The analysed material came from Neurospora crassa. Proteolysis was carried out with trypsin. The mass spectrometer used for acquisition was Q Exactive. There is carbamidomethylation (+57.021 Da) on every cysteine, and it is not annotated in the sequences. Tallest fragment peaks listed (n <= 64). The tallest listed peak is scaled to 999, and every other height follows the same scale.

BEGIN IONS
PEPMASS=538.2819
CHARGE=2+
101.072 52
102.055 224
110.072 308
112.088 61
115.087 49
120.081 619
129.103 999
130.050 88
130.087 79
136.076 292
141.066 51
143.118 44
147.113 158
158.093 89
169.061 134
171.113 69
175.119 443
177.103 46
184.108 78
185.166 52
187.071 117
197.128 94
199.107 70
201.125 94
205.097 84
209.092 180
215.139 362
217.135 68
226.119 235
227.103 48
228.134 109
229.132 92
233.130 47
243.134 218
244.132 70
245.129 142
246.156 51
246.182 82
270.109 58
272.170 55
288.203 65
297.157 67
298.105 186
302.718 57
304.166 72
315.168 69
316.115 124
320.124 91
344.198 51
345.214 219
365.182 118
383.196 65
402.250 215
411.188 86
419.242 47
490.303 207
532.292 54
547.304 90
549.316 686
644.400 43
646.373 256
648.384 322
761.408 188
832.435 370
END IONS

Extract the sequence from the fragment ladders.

The precursor sits at m/z 538.2819 with charge 2+, so the neutral mass is 1074.549 Da.

Stepping through the y ions from the C-terminus, beginning from water plus a proton (19.018):
y1 175.119: +156.101 = R
y2 288.203: +113.084 = L/I
y3 419.242: +131.039 = M
y4 547.304: +128.062 = Q
y5 646.373: +99.069 = V
y6 761.408: +115.035 = D
y7 832.435: +71.027 = A
Last y -> MH+ (whole peptide): 243.12 = possibly D + K, or R + S

The b series is read from the N-terminus and starts from a proton (1.007):
b2 244.132: +243.125 = possibly D + K, or R + S
b3 315.168: +71.036 = A

Combined: <243.125>ADVQMLR. These steps give only the mass of each gap. L stands for leucine or isoleucine, which have the same mass.

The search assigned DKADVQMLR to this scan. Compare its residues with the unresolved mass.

Gap 243.125 -> DK (243.122)
The peptide's calculated mass is 1074.549 Da.

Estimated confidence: 99%
Assigned peaks:
ion	m/z
immonium Q	101.072
immonium R-NH3	112.088
y1-NH3	158.093
y1	175.119
b2-H2O	226.119
b2-NH3	227.103
b2	244.132
y2	288.203
b3-H2O	297.157
b3	315.168
y3	419.242
y4	547.304
y5	646.373
y6	761.408
y7	832.435